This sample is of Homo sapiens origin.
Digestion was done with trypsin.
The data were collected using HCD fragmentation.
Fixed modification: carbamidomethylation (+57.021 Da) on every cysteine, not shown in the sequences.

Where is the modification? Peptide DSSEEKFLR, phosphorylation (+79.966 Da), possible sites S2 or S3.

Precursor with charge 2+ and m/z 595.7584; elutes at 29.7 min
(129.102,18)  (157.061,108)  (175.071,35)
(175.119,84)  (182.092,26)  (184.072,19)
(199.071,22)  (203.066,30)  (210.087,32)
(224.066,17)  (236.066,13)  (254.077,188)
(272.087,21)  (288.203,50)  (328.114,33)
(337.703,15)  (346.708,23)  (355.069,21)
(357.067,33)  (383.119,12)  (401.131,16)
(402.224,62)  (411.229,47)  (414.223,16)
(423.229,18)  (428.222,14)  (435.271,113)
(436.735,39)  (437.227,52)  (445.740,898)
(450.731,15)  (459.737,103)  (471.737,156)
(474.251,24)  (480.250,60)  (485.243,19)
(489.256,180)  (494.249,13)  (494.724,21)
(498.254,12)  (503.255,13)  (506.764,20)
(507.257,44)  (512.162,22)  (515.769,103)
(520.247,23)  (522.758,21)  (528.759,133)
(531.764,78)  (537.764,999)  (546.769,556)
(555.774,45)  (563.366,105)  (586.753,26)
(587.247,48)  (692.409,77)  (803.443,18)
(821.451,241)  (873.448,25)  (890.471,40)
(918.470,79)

Position of the modification: S3. Written out: DSS(+79.97)EEKFLR. The ions b(2) at 203.066 and y(7)²⁺ at 494.724 fit S3 and not S2.

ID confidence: 0.99
Assigned peaks:
a(2) 175.07
y(1) 175.12
b(2) 203.07
b(3)-H3PO4 272.09
y(2) 288.20
y(5)-H2O²⁺ 337.70
y(5)²⁺ 346.71
b(4)-H3PO4 401.13
y(6)-H2O²⁺ 402.22
y(6)²⁺ 411.23
y(3) 435.27
y(7)-H3PO4²⁺ 445.74
y(8)-H3PO4²⁺ 489.26
y(7)²⁺ 494.72
p-H3PO4²⁺ 546.77
y(4) 563.37
p-H2O²⁺ 586.75
p-NH3²⁺ 587.25
y(5) 692.41
y(6)-H2O 803.44
y(6) 821.45
y(7)-H3PO4 890.47